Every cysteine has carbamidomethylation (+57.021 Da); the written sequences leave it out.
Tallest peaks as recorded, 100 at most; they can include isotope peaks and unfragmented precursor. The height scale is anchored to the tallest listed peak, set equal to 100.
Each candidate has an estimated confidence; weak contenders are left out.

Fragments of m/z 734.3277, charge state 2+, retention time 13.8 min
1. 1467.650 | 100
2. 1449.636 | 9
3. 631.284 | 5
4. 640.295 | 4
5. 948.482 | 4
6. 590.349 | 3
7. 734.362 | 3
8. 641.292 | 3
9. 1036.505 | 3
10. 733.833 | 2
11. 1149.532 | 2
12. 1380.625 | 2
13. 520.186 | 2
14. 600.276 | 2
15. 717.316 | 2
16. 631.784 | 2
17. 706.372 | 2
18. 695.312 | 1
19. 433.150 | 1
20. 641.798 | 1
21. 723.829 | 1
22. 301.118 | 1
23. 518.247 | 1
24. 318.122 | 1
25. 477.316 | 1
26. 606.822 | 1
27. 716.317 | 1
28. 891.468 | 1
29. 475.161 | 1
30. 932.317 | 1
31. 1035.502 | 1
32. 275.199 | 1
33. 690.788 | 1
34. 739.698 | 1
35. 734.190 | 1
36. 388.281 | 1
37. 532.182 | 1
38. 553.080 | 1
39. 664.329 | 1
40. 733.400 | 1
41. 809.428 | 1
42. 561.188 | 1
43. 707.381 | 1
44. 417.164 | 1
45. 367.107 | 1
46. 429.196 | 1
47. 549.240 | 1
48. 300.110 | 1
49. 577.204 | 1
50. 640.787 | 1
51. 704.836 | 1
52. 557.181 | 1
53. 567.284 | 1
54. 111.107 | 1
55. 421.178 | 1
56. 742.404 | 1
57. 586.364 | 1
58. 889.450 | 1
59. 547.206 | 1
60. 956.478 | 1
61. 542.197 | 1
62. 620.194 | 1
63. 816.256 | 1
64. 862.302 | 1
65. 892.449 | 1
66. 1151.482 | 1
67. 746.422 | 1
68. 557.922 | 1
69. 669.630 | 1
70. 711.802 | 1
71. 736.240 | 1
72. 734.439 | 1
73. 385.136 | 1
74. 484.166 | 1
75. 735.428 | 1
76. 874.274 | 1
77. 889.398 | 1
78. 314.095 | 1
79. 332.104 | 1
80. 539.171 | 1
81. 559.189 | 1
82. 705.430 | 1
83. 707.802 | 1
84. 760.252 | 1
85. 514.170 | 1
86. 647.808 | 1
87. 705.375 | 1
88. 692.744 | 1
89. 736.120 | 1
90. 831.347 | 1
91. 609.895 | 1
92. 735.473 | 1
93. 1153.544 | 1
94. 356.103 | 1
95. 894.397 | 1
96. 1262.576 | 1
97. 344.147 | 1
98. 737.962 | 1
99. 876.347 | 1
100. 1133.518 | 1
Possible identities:
- STEDSGWDDSLKK (firm)
Mods: none
Formula: C61H94N16O26
Calculated monoisotopic mass: 1466.6525 Da
Mass error: -7.9 ppm
Explained intensity: 61%
Cleavages seen: 7 of 12
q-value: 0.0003
Specificity: one end was not made by the enzyme
Order not shown by the fragments: E3-D4, D9-K13
Ion assignments:
433.150,b4
520.186,b5
559.189,b6-H2O
577.204,b6
590.349,y5
631.284,y11-H2O++
631.784,y11-H2O++ isotope
640.295,y11++
705.375,y6
891.468,y7
948.482,y8
1035.502,y9
1133.518,y10-NH3
1262.576,y11-NH3
1380.625,y12
1467.650,precursor

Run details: Protease used: trypsin.